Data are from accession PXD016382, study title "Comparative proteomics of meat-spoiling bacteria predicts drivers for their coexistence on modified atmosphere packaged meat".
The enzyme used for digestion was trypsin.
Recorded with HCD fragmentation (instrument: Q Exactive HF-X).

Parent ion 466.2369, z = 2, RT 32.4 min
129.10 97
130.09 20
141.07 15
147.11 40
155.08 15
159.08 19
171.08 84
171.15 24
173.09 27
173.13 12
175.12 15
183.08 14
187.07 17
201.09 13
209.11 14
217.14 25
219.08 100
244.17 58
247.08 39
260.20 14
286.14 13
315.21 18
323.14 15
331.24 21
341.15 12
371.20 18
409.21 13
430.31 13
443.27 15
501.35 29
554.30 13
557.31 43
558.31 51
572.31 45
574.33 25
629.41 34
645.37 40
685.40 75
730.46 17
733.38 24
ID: DMIEQAPK (confident, 99%)
Modified residues: none | Chemical formula: C39H66N10O14S | Precursor error: +12.0 ppm | Backbone bonds with an ion: 6 of 7 | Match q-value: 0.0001 | Measured neutral mass: 930.459 Da | Order not shown by the fragments: D1-M2
Fragment annotation:
| m/z | ion |
|---|---|
| 147.11 | y(1) |
| 244.17 | y(2) |
| 315.21 | y(3) |
| 443.27 | y(4) |
| 572.31 | y(5) |
| 685.40 | y(6) |
| 247.08 | b(2) |
| 129.10 | y(1)-18 |
| 130.09 | y(1)-17 |
| 554.30 | y(5)-18 |
| 219.08 | a(2) |
| 371.20 | int. IEQ |